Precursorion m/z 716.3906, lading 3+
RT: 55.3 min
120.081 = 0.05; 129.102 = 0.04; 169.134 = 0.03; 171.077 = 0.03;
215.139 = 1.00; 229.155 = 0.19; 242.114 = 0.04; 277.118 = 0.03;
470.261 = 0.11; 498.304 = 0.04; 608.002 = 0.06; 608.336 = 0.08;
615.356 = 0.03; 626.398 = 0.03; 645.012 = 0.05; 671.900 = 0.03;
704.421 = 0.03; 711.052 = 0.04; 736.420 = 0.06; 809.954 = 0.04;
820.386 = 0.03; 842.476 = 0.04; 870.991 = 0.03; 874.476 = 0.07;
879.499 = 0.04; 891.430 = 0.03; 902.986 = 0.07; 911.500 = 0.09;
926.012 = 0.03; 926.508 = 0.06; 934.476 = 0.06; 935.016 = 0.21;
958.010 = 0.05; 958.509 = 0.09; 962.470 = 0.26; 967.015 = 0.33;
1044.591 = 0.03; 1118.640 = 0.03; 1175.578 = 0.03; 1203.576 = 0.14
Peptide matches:
  IIRDKGTM[+15.9949]LGKIEFEGQPV - very high
Formula: C95H159N25O29S
Theoretical neutral mass: 2146.1456 Da
Precursor mass error: +2.0 ppm
Cleavages seen: 10 of 18
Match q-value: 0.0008
Organism: Homo sapiens
Precursor neutral mass: 2146.150 Da
What each peak is: 120.081 (imm. F), 215.139 (y2), 277.118 (internal EF), 498.304 (b4), 615.356 (b11^2), 626.398 (b5), 671.900 (b12^2), 736.420 (b13^2), 809.954 (b14^2), 874.476 (b15^2), 902.986 (b16^2), 958.010 (b17-H2O^2), 958.509 (b17-NH3^2), 967.015 (b17^2), 1044.591 (b9)

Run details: The sample is from Homo sapiens. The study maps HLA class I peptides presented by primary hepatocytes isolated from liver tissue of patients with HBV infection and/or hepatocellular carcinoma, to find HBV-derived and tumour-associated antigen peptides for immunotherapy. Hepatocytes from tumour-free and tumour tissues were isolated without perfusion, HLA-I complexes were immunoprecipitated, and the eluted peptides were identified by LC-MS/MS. The sample: extract: HLA-I bound peptides (immunoprecipitation). No protease was added before measurement. Precursors were fragmented using HCD; instrument: Orbitrap Fusion Lumos.